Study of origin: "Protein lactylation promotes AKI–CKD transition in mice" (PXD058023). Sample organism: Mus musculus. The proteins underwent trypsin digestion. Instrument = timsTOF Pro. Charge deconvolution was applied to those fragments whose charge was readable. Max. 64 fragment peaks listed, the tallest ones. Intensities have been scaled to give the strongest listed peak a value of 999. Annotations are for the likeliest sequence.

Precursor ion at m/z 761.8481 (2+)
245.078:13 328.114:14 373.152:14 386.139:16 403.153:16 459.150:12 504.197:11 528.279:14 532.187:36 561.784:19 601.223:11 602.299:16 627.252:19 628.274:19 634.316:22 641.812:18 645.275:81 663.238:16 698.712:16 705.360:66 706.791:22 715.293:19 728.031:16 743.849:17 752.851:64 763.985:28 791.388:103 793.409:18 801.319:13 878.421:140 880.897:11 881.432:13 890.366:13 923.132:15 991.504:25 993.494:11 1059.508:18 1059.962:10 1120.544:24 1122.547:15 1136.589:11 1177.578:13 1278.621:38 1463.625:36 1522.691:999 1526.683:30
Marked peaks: 791.388: y6 | 878.421: y7 | 991.504: y8 | 1120.544: y9 | 1177.578: y10 | 1278.621: y11 | 245.078: b2 | 403.153: b4 | 532.187: b5 | 645.275: b6 | 890.366: b9 | 328.114: b3-H2O | 627.252: b6-H2O | 801.319: b8-H2O | 504.197: a5 | 752.851: precursor-H2O++ | 1522.691: precursor
Best match: DETGELSSADEK[hydroxyisobutyryl]R
Posterior probability: 90%
Mods: hydroxyisobutyrylation on K12 | Calculated monoisotopic mass: 1521.6795 Da | Error: +1.4 ppm | Protein: Regulator of nonsense transcripts 1 (Upf1, Q9EPU0) | Protein positions: 588-600 | Protein's organism: Mus musculus | Observed mass: 1521.682 Da | Residues the ladder does not order: D1-E2, S8-A9, D10-R13